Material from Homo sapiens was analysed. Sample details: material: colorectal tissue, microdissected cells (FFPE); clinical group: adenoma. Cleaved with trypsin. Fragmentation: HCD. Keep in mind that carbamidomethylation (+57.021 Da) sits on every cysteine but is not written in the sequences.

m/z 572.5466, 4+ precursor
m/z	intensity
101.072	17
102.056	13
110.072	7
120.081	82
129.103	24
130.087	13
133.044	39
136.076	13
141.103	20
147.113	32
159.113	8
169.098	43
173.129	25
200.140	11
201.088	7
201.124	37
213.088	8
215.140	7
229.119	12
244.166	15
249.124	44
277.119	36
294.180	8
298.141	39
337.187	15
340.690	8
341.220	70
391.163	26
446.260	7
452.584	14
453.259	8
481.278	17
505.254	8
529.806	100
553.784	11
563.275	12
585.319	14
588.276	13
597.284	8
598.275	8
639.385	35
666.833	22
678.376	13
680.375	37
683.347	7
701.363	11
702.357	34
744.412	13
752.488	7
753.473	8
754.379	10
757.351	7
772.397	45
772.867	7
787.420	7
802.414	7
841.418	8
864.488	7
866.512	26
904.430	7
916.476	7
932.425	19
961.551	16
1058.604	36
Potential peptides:
1. ESRQSLACPAEPPALPHGLEK 99%
Modified residues: only the fixed ones
Precursor error: +6.4 ppm
Backbone bonds with an ion: 9 of 20
From protein: Protein Shroom2 (SHROOM2, Q13796)
Residues: 1224-1244
Taxon: Homo sapiens
Measured neutral mass: 2286.157 Da
Order taken from the database: E1-S5, P9-E11, P13-L15, P16-H17, G18-E20
Identified fragments: y1 147.113, y4 446.260, y6 680.375, y6^2 340.690, y9 961.551, y9^2 481.278, y10 1058.604, y10^2 529.806, y13^2 678.376, y13^3 452.584, b5 588.276, b6 701.363, b7 772.397, b8 932.425, y1-18 129.103, y1-17 130.087, y11-18^2 585.319, b6-18 683.347, a1 102.056, a8 904.430, int. PAE 298.141, immonium Q 101.072, immonium H 110.072, immonium C(cam) 133.044